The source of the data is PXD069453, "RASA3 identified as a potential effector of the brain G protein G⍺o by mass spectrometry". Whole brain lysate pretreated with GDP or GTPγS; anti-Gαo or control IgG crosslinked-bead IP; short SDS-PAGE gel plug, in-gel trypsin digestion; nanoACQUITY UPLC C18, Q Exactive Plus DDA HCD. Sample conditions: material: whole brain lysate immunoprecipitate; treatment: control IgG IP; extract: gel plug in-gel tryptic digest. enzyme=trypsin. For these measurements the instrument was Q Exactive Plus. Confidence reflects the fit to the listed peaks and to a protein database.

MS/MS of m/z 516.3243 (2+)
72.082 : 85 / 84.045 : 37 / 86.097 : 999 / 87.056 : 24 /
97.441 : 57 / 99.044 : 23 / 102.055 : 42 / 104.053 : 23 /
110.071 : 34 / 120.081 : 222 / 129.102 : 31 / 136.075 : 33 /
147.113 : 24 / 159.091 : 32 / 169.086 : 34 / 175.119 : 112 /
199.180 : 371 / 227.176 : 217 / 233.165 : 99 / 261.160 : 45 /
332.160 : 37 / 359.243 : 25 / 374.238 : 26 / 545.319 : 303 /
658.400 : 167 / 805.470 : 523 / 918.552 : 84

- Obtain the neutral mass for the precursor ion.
  Computed: 1030.634 Da. Method: (m/z − 1.00728) × 2.

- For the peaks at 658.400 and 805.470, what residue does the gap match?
  The gap equals 147.070 and corresponds to phenylalanine (F), which has a residue mass of 147.068.

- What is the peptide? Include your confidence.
  1. ILFIWAIR | 99%

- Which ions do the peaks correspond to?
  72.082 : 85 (?) / 84.045 : 37 (?) / 86.097 : 999 (L/I immonium) / 87.056 : 24 (?) /
97.441 : 57 (?) / 99.044 : 23 (?) / 102.055 : 42 (?) / 104.053 : 23 (?) /
110.071 : 34 (?) / 120.081 : 222 (F immonium) / 129.102 : 31 (?) / 136.075 : 33 (?) /
147.113 : 24 (?) / 159.091 : 32 (W immonium) / 169.086 : 34 (?) / 175.119 : 112 (y1) /
199.180 : 371 (a2) / 227.176 : 217 (b2) / 233.165 : 99 (int. LF-CO) / 261.160 : 45 (int. LF) /
332.160 : 37 (?) / 359.243 : 25 (y3) / 374.238 : 26 (b3) / 545.319 : 303 (y4) /
658.400 : 167 (y5) / 805.470 : 523 (y6) / 918.552 : 84 (y7)